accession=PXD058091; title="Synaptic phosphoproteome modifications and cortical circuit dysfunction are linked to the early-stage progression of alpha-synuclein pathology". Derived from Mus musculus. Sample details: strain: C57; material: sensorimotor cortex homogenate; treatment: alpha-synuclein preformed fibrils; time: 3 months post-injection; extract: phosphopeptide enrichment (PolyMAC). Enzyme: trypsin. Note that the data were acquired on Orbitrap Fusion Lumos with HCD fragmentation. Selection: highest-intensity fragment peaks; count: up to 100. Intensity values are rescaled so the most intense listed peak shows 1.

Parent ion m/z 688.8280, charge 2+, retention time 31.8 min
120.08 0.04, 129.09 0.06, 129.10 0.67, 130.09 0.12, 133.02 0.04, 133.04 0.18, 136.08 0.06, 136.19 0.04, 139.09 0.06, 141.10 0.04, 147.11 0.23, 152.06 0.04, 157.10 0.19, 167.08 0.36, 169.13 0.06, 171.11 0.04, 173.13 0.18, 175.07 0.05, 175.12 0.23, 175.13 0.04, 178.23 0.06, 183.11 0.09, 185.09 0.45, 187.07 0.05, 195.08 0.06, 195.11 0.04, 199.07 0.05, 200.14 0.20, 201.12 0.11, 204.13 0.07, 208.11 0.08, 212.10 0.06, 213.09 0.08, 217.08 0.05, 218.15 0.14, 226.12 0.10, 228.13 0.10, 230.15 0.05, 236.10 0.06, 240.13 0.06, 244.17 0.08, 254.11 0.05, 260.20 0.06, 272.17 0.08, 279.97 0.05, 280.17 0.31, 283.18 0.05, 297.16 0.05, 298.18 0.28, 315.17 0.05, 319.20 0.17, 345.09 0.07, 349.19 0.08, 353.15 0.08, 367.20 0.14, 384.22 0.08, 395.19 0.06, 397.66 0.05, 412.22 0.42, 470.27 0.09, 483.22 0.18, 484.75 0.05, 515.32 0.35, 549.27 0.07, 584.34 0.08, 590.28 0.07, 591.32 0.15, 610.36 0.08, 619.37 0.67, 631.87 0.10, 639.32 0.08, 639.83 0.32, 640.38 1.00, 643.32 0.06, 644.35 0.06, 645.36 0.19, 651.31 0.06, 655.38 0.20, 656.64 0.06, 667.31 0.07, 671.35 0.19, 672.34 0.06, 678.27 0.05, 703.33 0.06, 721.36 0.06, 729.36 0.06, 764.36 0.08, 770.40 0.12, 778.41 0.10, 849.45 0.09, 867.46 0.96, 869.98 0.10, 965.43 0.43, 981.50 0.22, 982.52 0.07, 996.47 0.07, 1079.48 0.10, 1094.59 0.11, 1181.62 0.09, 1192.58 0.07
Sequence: PSLNPDAS(+79.97)PVTAK - firm, 99%
Modified residues: phosphorylation on S8
Chemical formula: C56H94N15O23P
Monoisotopic mass: 1375.6385 Da
Precursor mass error: +2.2 ppm
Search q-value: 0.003
Measured neutral mass: 1375.641 Da
Order not shown by the fragments: P1-S2, P5-S8, P9-V10
Marked peaks: 147.11 -> y(1), 218.15 -> y(2), 319.20 -> y(3), 515.32 -> y(5), 965.43 -> y(9), 483.22 -> y(9)++, 1079.48 -> y(10), 185.09 -> b(2), 298.18 -> b(3), 412.22 -> b(4), 129.10 -> y(1)-H2O, 130.09 -> y(1)-NH3, 200.14 -> y(2)-H2O, 201.12 -> y(2)-NH3, 584.34 -> y(6)-H3PO4, 655.38 -> y(7)-H3PO4, 770.40 -> y(8)-H3PO4, 867.46 -> y(9)-H3PO4, 981.50 -> y(10)-H3PO4, 1094.59 -> y(11)-H3PO4, 1181.62 -> y(12)-H3PO4, 167.08 -> b(2)-H2O, 280.17 -> b(3)-H2O, 395.19 -> b(4)-NH3, 764.36 -> b(8)-H3PO4, 157.10 -> a(2), 384.22 -> a(4), 639.83 -> p-H3PO4++, 187.07 -> int(DA), 212.10 -> int(NP), 213.09 -> int(PD), 228.13 -> int(LN), 297.16 -> int(SLN-H2O), 315.17 -> int(SLN)